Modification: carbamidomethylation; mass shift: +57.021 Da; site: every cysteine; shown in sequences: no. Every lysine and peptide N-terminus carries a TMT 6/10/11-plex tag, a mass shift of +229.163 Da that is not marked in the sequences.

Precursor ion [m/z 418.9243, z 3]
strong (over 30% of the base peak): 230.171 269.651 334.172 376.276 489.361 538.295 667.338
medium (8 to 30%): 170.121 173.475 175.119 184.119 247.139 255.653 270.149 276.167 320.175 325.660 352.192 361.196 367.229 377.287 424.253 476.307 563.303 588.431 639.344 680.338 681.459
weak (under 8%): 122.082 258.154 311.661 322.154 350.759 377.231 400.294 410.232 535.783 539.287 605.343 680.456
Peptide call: HGNEVLK
Confidence: near certain, 99%
Chemical formula: C50[13C]8H97N13[15N]2O15; Theoretical neutral mass: 1253.7498 Da; Mass error: +1.0 ppm; From protein: 1,3-beta-glucan synthase (CHLRE_13g574900v5, A0A2K3CZX6); Neutral mass: 1253.751 Da; Stretches of unproven order: none
Fragment assignments:
y1 +K: 376.276
y2 +L: 489.361
y3 +V: 588.431
b1 +H: 367.229
b1^2: 184.119
b2 +G: 424.253
b3 +N: 538.295
b3^2: 269.651
b4 +E: 667.338
b4^2: 334.172
b4-17^2: 325.660
a4: 639.344
tag ion: 230.171

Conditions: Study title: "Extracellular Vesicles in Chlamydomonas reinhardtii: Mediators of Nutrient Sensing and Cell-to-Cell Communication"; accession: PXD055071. The specimen is from Chlamydomonas reinhardtii. Experimental condition: material: extracellular vesicles from culture medium. Digestion protease: trypsin. Recorded with HCD fragmentation (instrument: Orbitrap Fusion).